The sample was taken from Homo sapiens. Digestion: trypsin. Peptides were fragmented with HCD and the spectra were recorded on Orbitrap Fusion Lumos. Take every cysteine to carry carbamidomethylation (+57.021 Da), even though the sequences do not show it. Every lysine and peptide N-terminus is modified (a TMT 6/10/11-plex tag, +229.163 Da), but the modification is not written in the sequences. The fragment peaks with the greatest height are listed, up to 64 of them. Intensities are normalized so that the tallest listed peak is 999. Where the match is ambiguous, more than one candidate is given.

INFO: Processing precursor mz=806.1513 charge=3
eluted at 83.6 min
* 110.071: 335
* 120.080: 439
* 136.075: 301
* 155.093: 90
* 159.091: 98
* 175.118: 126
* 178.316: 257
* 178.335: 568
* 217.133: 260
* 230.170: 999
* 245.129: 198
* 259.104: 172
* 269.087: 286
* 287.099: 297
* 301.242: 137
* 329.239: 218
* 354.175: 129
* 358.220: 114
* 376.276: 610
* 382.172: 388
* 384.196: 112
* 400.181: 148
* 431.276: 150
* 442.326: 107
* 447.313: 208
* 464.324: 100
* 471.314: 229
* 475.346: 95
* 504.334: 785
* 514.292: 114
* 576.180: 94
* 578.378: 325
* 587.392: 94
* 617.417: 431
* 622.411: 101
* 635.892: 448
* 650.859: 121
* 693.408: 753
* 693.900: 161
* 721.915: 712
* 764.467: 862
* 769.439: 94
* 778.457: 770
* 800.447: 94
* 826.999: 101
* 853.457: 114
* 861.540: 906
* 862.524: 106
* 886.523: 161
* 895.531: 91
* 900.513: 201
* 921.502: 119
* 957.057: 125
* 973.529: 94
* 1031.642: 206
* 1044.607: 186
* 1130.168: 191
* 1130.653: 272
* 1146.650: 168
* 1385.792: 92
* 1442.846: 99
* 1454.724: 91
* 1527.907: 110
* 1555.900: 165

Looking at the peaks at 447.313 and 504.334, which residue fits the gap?
The two peaks differ by 57.021; this matches glycine (G), residue mass 57.021.

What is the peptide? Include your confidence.
VLQKLDDDGLPFIGAK (very strong)

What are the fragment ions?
[(120.080, "Imm-F"), (217.133, "PF-CO internal"), (230.170, "intact tag"), (245.129, "PF internal"), (301.242, "a1"), (329.239, "b1"), (376.276, "y1"), (431.276, "y6++"), (442.326, "b2"), (447.313, "y2"), (464.324, "b4++"), (504.334, "y3"), (578.378, "b6++"), (617.417, "y4"), (635.892, "b7++"), (693.408, "b8++"), (721.915, "b9++"), (778.457, "b10++"), (861.540, "y6"), (900.513, "b12++"), (957.057, "b13++"), (1031.642, "y8"), (1044.607, "y15++"), (1385.792, "b8"), (1527.907, "a10"), (1555.900, "b10")]